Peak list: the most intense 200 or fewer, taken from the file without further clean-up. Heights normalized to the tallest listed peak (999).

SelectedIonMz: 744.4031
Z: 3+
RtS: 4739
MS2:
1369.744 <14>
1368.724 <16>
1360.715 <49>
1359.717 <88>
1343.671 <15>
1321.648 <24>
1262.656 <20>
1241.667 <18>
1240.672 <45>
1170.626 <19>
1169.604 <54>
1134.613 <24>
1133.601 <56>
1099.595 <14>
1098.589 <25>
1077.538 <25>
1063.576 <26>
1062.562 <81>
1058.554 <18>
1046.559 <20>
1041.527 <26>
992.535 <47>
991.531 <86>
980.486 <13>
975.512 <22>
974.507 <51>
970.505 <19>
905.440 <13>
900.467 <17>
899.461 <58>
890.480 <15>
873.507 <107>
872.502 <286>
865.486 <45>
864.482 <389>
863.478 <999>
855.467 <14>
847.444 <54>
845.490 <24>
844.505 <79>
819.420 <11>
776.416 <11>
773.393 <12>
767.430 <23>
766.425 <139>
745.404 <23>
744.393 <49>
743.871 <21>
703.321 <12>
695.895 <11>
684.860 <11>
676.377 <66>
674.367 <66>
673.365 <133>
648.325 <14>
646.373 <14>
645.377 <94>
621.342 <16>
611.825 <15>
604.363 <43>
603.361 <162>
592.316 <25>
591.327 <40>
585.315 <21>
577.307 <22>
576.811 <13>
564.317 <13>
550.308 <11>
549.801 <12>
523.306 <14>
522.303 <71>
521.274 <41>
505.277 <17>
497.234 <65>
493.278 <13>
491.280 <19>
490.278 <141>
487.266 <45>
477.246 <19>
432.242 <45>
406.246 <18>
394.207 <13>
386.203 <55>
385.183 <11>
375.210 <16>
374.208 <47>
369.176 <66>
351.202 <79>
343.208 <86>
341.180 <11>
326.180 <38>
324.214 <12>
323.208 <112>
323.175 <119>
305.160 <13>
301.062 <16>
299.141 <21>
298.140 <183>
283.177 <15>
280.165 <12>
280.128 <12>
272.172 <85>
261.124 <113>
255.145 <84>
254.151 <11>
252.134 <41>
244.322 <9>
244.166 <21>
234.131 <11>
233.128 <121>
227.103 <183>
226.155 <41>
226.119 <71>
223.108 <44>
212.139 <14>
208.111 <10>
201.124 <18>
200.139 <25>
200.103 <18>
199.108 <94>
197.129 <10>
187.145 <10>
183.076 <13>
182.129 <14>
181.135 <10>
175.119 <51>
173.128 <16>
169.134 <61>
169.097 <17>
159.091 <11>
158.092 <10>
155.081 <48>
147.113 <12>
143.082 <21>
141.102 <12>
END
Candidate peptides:
  KAPPQPGPVPEAAQPYLFAPR, probability 99%
Mods: none; Formula: C105H159N27O27; Monoisotopic mass: 2230.1899 Da; Error: -1.1 ppm; Intensity explained: 75%; Cleavages seen: 15 of 20; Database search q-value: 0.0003; Protein: Myosin heavy chain 14 (MYH14, A0A9L0STC4); Location: 93-113; Neutral mass: 2230.187 Da; Order not fixed by the main ion series: K1-A2, P3-Q5, P6-G7, P8-V9
Peak identities: [(863.478, "y7"), (864.482, "y7 isotope"), (872.502, "b9"), (298.140, "internal PEA"), (227.103, "internal PE"), (603.361, "y5"), (490.278, "y4"), (766.425, "y6"), (233.128, "internal PY-CO"), (261.124, "internal PY"), (873.507, "b9 isotope"), (199.108, "internal PE-CO"), (1359.717, "y12"), (991.531, "y8"), (343.208, "y3"), (272.172, "y2"), (255.145, "y2-NH3"), (1062.562, "y9"), (844.505, "a9"), (351.202, "internal PGPV"), (522.303, "b5"), (226.119, "internal PQ"), (676.377, "b7"), (369.176, "internal PEAA"), (497.234, "internal PEAAQ"), (169.134, "internal PV-CO"), (1133.601, "y10"), (974.507, "y8-NH3"), (175.119, "y1"), (1360.715, "y12 isotope"), (155.081, "internal PG"), (374.208, "internal PYL"), (992.535, "y8 isotope"), (432.242, "y7++"), (1240.672, "b13"), (865.486, "y7 2nd isotope"), (604.363, "y5 isotope"), (252.134, "internal PGP"), (521.274, "internal PYLF"), (326.180, "y3-NH3"), (200.139, "b2"), (592.316, "internal PYLFA"), (1098.589, "b11"), (1134.613, "y10 isotope"), (767.430, "y6 isotope"), (975.512, "y8-NH3 isotope"), (143.082, "internal AA"), (585.315, "b12++"), (299.141, "internal PEA isotope"), (1262.656, "y11"), (477.246, "internal PPQPG"), (491.280, "y4 isotope"), (1241.667, "b13 isotope"), (200.103, "internal AQ"), (505.277, "b5-NH3"), (169.097, "internal AP"), (1368.724, "b14"), (375.210, "internal PYL isotope"), (611.825, "b13-H2O++"), (855.467, "y16++"), (1099.595, "b11 isotope"), (182.129, "b2-H2O"), (523.306, "b5 isotope"), (394.207, "internal APPQ"), (576.811, "b12-NH3++"), (280.165, "b3-NH3"), (141.102, "internal AP-CO"), (549.801, "b11++"), (280.128, "internal PEA-H2O"), (684.860, "b14++"), (254.151, "internal GPV"), (234.131, "internal PY-CO isotope"), (197.129, "internal PV"), (158.092, "y1-NH3")]

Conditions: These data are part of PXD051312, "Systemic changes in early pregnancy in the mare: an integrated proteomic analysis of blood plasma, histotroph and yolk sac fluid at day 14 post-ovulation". The sample is from Equus caballus. The study examines systemic proteome changes in early equine pregnancy by comparing blood plasma from pregnant and non-pregnant Thoroughbred mares at day 14 after ovulation. Plasma results were aligned with proteomes of uterine fluid (histotroph) and conceptus yolk sac fluid from 14-day pregnant mares. Proteolytic enzyme: trypsin. The fragments were produced by HCD.